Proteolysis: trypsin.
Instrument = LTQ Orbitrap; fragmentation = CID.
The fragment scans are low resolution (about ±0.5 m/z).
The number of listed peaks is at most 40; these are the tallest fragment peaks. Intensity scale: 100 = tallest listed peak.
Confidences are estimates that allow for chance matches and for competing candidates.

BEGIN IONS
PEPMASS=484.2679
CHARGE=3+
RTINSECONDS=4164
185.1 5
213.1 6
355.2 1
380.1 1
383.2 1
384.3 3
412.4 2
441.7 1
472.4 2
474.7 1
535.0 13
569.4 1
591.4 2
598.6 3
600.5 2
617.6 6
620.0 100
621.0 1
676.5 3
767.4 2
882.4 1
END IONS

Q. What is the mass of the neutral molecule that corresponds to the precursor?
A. It is 1449.782 Da, since (m/z − 1.00728) × 3 gives that value.

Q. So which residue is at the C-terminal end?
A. Lysine (K).

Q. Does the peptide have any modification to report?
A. Modifications to report: none.

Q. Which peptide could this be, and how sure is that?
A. VIGISVDPVESHAK
How sure: near certain, 99%

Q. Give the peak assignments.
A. a2 (185.1) | b2 (213.1) | y3 (355.2) | b4 (383.2) | y7^2+ (384.3) | y10^2+ (535.0) | b12^2+ (617.6) | y12^2+ (620.0) | y13^2+ (676.5) | y7 (767.4) | y8 (882.4)

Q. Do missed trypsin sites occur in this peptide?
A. Zero missed sites.

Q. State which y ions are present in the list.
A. y3, y7, y8, y10, y12 and y13.

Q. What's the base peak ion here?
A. Assignment for m/z 620.0: y12^2+, i.e. the last 12 residues (GISVDPVESHAK), charge 2+.

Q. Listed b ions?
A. b2, b4 and b12.